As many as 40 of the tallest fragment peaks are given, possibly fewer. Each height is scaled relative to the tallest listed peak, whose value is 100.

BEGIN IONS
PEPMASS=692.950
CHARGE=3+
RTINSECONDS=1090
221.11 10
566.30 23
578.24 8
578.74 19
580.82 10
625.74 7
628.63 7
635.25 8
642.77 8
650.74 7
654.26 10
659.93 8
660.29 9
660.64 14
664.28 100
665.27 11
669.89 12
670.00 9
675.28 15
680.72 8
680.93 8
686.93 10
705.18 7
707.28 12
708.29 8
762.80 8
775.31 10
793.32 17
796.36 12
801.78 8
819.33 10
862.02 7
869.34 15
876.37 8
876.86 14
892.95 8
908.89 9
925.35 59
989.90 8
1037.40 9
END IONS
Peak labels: 664.28 y5, 793.32 y6 +E, 1037.40 y8 +DE, 925.35 y15^2, 796.36 b7, 578.24 b10^2 +DED, 707.28 b12^2 +EE, 566.30 y5-H3PO4, 775.31 y6-H2O, 762.80 y13-H3PO4^2, 819.33 y14-H3PO4^2, 876.37 y15-H3PO4^2, 660.29 parent-H3PO4^3, 686.93 parent-H2O^3
Candidate sequences:
1. VQNLM[Oxidation]HGDEDEEPQS[Phospho]PR | 99%
Modified residues: oxidation on M5 and phosphorylation on S15 | Chemical formula: C80H126N25O36PS | Share of listed intensity explained: 54% | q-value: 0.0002 | Termini: one end was not made by the enzyme

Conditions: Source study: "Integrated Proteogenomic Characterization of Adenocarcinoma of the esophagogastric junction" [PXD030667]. The sample comes from Homo sapiens. Proteins were digested with trypsin. The instrument in this experiment was autoflex.